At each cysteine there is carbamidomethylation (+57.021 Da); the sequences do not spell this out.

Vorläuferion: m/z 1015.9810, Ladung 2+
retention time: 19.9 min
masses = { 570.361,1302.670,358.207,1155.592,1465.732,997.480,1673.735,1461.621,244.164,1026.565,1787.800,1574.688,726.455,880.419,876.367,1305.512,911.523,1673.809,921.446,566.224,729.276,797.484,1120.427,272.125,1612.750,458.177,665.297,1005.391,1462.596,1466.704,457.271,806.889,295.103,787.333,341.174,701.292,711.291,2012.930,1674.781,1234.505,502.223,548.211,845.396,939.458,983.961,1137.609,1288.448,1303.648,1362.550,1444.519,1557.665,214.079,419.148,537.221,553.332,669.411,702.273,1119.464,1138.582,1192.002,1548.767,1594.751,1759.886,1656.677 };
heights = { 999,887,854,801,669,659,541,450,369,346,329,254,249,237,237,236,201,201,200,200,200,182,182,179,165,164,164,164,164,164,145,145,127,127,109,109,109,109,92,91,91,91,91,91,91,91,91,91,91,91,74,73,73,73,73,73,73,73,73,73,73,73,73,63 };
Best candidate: DGVFM(+15.99)YFEDNAGVIVNPK
Confidence: 98%
Molecular formula: C92H135N21O29S | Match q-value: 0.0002 | Measured neutral mass: 2029.947 Da
Explained peaks:
570.361 → y5
1302.670 → y12
358.207 → y3
1155.592 → y11
1465.732 → y13
1673.735 → b15
1461.621 → b13
244.164 → y2
1026.565 → y10
1787.800 → b16
1574.688 → b14
726.455 → y7
880.419 → y15++
876.367 → b7
1305.512 → b11
911.523 → y9
921.446 → y16-NH3++
566.224 → b5
797.484 → y8
1120.427 → b9
272.125 → b3
1612.750 → y14
458.177 → int. FM(+15.99)Y
665.297 → b6-CH4SO
1005.391 → b8
457.271 → y4
806.889 → y14++
711.291 → b6-H2O
548.211 → b5-H2O
1137.609 → y11-H2O
1362.550 → b12
1557.665 → b14-NH3
553.332 → y5-NH3
1138.582 → y11-NH3
1548.767 → y14-CH4SO
1594.751 → y14-H2O

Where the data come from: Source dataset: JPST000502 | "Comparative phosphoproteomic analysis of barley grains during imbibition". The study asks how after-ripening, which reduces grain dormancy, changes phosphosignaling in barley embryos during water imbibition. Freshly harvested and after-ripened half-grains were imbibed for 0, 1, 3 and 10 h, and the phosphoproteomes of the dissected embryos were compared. Sample conditions: organism: Hordeum vulgare; strain: Golden Promise; material: embryo; extract: phosphopeptide enrichment (HAMMOC, titania). Digestion of the proteins employed trypsin. Tandem mass spectra were obtained on TripleTOF 5600.